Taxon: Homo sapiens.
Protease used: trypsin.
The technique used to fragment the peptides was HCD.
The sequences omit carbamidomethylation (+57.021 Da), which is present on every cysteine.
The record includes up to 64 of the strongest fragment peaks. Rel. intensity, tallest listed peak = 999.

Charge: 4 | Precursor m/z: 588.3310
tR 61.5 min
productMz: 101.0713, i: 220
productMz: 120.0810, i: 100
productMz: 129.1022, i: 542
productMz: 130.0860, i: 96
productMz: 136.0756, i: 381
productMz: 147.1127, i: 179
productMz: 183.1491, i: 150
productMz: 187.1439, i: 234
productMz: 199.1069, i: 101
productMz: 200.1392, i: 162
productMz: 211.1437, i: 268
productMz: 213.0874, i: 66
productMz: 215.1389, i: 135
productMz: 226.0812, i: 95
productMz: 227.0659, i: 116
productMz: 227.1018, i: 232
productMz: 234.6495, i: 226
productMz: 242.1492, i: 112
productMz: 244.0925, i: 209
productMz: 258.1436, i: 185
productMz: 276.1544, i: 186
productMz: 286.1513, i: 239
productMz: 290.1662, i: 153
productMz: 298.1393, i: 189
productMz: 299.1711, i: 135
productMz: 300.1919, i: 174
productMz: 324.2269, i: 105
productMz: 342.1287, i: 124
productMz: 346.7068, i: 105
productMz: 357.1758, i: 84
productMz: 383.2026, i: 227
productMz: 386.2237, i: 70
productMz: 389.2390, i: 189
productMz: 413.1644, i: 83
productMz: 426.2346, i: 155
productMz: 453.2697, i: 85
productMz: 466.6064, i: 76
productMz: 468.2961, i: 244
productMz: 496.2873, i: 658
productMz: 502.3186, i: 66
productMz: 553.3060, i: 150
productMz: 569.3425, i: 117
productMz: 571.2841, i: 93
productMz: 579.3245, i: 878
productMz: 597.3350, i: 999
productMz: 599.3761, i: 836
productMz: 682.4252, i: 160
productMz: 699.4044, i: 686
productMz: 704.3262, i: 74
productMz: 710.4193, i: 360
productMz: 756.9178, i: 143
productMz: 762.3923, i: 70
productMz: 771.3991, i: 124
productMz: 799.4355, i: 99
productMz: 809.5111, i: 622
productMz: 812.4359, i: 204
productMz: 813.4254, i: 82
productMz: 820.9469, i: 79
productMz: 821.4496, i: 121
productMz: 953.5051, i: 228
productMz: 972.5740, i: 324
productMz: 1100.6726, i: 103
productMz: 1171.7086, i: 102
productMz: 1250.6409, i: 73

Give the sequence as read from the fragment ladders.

The precursor's neutral mass is 2349.295 Da, given m/z 588.3310 and charge 4+.

With water plus a proton (19.018) as the starting point, the y ladder from the C-terminus reads:
y1 147.1127: +128.0949 = K
y2 276.1544: +129.0417 = E
y3 389.2390: +113.0846 = L/I
y4 502.3186: +113.0796 = L/I
y5 599.3761: +97.0575 = P
y7 809.5111: +210.1350 = a gap that could be L/I + P
y8 972.5740: +163.0629 = Y
y9 1100.6726: +128.0986 = K
y10 1171.7086: +71.0360 = A
Interval from the last y ion to the full peptide (MH+): 1178.59 = unidentified residues

Take a proton (1.007) as the start and read the b series from the N-terminus:
b2 286.1513: +285.1440 = a gap that could be E + R, or V + W
b3 383.2026: +97.0513 = P
b4 496.2873: +113.0847 = L/I
b5 597.3350: +101.0477 = T
b6 710.4193: +113.0843 = L/I
b8 953.5051: +243.0858 = a gap that could be D + Q, or E + N, or G + W
b? 1250.6409: +297.1358 = unidentified residues

The complement of y 1171.7086 lies 226.10 from b 953.5051: a gap that could be E + P

These singly charged ions give only part of the sequence: [gap 285.1440]PLTL[gap 243.0858][gap 226.10]AKY[gap 210.1350]PLLEK. Each L may be isoleucine.

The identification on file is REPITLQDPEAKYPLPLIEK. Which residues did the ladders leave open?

RE accounts for the 285.1440 gap (calc. 285.144).
QD accounts for the 243.0858 gap (calc. 243.086).
PE accounts for the 226.10 gap (calc. 226.095).
PL accounts for the 210.1350 gap (calc. 210.137).
Total: 2349.294 Da calculated, 2349.295 Da from the precursor.

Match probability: 99%
Peak labels: 597.3350 b5; 579.3245 b5-H2O; 599.3761 y5; 699.4044 y12²⁺; 496.2873 b4; 809.5111 y7; 129.1022 y1-H2O; 136.0756 imm. Y; 710.4193 b6; 972.5740 y8; 211.1437 int(PI); 468.2961 a4; 286.1513 b2; 187.1439 int(IT-CO); 227.1018 int(EP); 953.5051 b8; 383.2026 b3; 101.0713 imm. Q; 244.0925 int(QD); 812.4359 y14-NH3²⁺; 389.2390 y3; 298.1393 int(PEA); 276.1544 y2; 258.1436 y2-H2O; 147.1127 y1; 300.1919 y5²⁺; 200.1392 int(AK); 682.4252 a6; 426.2346 int(PEAK); 290.1662 b5-H2O²⁺; 183.1491 int(PI-CO); 756.9178 y13²⁺; 215.1389 int(IT); 299.1711 b5²⁺; 342.1287 int(DPE); 771.3991 b13²⁺; 821.4496 b7-NH3; 569.3425 a5; 242.1492 int(LQ); 346.7068 b6-H2O²⁺; 324.2269 int(LPL); 1100.6726 y9; 1171.7086 y10; 199.1069 int(EP-CO); 130.0860 y1-NH3; 453.2697 int(PLIE); 357.1758 int(LQD); 413.1644 int(DPEA); 820.9469 y14²⁺; 466.6064 y12³⁺; 1250.6409 b11; 762.3923 b13-H2O²⁺; 502.3186 y4; 213.0874 int(DP)